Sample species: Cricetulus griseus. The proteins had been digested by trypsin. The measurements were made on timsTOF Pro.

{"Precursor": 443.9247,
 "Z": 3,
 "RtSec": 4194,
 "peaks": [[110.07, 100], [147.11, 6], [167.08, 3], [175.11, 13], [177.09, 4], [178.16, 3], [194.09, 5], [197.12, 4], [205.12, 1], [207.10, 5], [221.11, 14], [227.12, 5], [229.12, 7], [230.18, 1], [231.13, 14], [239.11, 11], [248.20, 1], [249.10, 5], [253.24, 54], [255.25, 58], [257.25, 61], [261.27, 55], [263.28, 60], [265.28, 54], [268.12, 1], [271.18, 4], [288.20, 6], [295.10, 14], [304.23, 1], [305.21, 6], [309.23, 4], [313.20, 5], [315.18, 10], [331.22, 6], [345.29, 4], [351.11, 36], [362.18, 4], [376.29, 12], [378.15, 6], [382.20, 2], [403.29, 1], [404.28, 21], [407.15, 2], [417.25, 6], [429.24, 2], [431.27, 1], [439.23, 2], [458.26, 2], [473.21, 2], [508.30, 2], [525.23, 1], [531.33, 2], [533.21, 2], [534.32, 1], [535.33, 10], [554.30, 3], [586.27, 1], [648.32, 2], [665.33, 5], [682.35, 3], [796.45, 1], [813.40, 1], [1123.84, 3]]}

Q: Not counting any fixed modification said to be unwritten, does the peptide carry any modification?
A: Yes. What should be reported: a TMTpro tag on the N-terminus.

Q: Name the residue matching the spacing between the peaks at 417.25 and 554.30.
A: For a gap of 137.05, the match is histidine (H), with residue mass 137.06.

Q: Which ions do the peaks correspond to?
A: 288.20 y2 +LR, 417.25 y3 +E, 554.30 y4 +H, 682.35 y5 +Q, 404.28 b1 +(tmtpro)-V, 535.33 b2 +M, 271.18 y2-NH3, 665.33 y5-NH3, 376.29 a1, 110.07 Imm-H, 305.21 tag ion

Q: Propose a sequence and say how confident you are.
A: (tmtpro)-VMLQHELR
Conf.: 0.99

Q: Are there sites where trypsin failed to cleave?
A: None.

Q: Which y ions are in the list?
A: y2, y3, y4 and y5.